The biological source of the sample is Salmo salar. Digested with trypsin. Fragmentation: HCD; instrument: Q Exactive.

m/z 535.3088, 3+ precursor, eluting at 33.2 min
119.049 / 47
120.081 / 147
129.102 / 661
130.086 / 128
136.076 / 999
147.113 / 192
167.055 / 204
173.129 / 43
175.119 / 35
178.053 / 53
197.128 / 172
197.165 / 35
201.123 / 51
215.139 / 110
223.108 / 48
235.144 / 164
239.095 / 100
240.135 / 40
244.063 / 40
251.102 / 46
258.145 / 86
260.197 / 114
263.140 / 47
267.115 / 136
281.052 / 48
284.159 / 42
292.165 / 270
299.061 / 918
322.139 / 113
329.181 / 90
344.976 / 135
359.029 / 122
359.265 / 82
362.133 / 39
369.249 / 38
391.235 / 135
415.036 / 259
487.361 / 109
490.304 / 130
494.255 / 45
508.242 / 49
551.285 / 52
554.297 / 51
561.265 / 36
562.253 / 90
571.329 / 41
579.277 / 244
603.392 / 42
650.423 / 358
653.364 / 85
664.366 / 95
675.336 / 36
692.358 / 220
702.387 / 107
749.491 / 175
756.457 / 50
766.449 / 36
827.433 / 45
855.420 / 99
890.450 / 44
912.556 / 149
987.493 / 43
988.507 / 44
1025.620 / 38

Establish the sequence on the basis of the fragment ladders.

Since the precursor at m/z 535.3088 has charge 3+, its neutral mass is 1602.905 Da.

y series (read from the C-terminus; start 19.018, water plus a proton):
y1 147.113: +128.095 = K
y2 260.197: +113.084 = L/I
y3 359.265: +99.068 = V
y4 487.361: +128.096 = K
y5 650.423: +163.062 = Y
y6 749.491: +99.068 = V
y7 912.556: +163.065 = Y
MH+ - last y ion: 691.36 = an unresolved gap

b ions: N-terminus first, starting mass one proton (1.007):
b2 258.145: +257.138 = a gap that could be E + K, or R + T
b4 508.242: +250.097 = a gap that could be S + Y
b5 579.277: +71.035 = A
b6 692.358: +113.081 = L/I
b7 855.420: +163.062 = Y

Together the steps give [gap 257.138][gap 250.097]ALYVYKVLK, with each open stretch written as its mass. I and L are not distinguished.

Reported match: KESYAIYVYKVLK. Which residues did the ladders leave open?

257.138 = KE (calculated 257.138)
250.097 = SY (calculated 250.095)
Calculated mass 1602.902 Da; observed 1602.905 Da.

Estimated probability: 99%
Explained peaks:
y_1 147.11
y_2 260.20
y_3 359.27
y_4 487.36
y_5 650.42
y_6 749.49
y_7 912.56
b_2 258.15
b_4 508.24
b_5 579.28
b_6 692.36
b_7 855.42
y_1-H2O 129.10
y_1-NH3 130.09
b_2-H2O 240.14
b_5-H2O 561.27
b_5-NH3 562.25
b_6-NH3 675.34
a_5 551.29
a_6 664.37
a_7 827.43
int. SYA 322.14
int. VYK 391.24
int. VYKV 490.30
int. YVYK 554.30
imm(Y) 136.08